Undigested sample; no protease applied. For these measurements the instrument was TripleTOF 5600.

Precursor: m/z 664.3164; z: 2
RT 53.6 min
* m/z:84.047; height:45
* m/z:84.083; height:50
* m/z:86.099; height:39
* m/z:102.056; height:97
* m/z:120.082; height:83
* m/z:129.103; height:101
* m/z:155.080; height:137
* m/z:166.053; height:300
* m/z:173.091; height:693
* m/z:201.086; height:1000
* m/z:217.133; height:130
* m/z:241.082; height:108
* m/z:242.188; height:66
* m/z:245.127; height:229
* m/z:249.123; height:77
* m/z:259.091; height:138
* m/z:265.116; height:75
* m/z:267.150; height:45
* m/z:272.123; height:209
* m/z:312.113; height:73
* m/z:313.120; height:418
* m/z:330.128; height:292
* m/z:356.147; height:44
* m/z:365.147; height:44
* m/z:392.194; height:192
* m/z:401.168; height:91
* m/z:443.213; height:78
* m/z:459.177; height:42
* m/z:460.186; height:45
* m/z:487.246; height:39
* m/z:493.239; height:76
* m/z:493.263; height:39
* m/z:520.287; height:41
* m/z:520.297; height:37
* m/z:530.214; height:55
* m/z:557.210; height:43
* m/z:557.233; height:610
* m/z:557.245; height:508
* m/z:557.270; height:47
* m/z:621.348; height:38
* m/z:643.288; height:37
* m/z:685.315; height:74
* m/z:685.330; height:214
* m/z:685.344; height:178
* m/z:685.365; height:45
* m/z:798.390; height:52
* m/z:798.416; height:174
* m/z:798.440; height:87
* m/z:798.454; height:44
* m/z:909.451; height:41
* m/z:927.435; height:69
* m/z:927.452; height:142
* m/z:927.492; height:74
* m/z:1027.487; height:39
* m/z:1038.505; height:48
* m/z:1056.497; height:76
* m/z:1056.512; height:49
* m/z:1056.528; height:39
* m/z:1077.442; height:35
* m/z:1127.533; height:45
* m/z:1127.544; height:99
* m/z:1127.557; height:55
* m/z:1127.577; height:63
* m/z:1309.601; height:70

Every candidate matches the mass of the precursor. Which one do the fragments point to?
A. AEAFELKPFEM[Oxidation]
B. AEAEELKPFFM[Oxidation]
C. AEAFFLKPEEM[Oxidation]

Which one? B, AEAEELKPFFM[Oxidation]. Matched b and y ion counts: 6 for A, 14 for B and 6 for C.

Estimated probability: 0.99
Annotated peaks: 201.086 is b2 | 173.091 is a2 | 557.245 is y4 | 313.120 is y2 | 166.053 is y1 | 330.128 is int. EAE | 245.127 is int. PF | 272.123 is b3 | 392.194 is int. PFF | 685.344 is y5 | 798.416 is y6 | 927.452 is y7 | 259.091 is int. EE | 217.133 is int. PF-CO | 241.082 is int. EE-H2O | 1127.544 is y9 | 102.056 is imm(E) | 401.168 is b4 | 120.082 is imm(F) | 443.213 is int. AEEL | 249.123 is y2-CH4SO | 493.239 is y4-CH4SO | 312.113 is int. EAE-H2O | 242.188 is int. LK | 530.214 is b5 | 84.083 is imm(K-NH3) | 1056.512 is y8 | 1038.505 is y8-H2O | 460.186 is y3 | 84.047 is imm(E-H2O) | 459.177 is int. EAEE | 909.451 is y7-H2O | 520.287 is int. KPFF | 86.099 is imm(L/I) | 643.288 is b6